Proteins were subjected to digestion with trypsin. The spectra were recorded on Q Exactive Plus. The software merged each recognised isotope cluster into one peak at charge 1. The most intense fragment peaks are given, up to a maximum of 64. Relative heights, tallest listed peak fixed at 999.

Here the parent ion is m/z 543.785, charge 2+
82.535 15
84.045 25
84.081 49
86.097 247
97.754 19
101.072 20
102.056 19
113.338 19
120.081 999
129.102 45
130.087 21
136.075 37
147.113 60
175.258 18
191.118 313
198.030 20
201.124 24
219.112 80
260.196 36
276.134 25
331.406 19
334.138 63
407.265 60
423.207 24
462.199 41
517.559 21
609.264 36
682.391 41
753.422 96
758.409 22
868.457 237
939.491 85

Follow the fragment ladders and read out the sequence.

Precursor neutral mass is 1085.555 Da (m/z 543.785, charge state 2+).

y series from the C-terminal end, starting value H2O + H+ (19.018):
y1 147.113: +128.095 = K
y2 260.196: +113.083 = L/I
y3 407.265: +147.069 = F
y5 682.391: +275.126 = a gap (could be F + Q, or K + M(+15.99), in either order)
y6 753.422: +71.031 = A
y7 868.457: +115.035 = D
y8 939.491: +71.034 = A
Going from the last y ion to the whole peptide (MH+): 147.07 = F

We read the b series from the N-terminus, starting from a proton (1.007):
b2 219.112: +218.105 = a gap (could be A + F, in either order)
b3 334.138: +115.026 = D

Partial sequence: FADA[275.126 Da]FLK. Read L as L or I.

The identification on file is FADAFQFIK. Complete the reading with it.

275.126 = FQ (calculated 275.127)
Its calculated mass is 1085.555 Da, and the precursor gives 1085.555.

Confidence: secure
Peak assignments:
mz,ion
84.045,imm Q-NH3
84.081,imm K-NH3
86.097,imm L/I
101.072,imm Q
120.081,imm F
129.102,y1-H2O
130.087,y1-NH3
147.113,y1
191.118,a2
219.112,b2
260.196,y2
276.134,internal-FQ
334.138,b3
407.265,y3
462.199,internal-DAFQ
682.391,y5
753.422,y6
868.457,y7
939.491,y8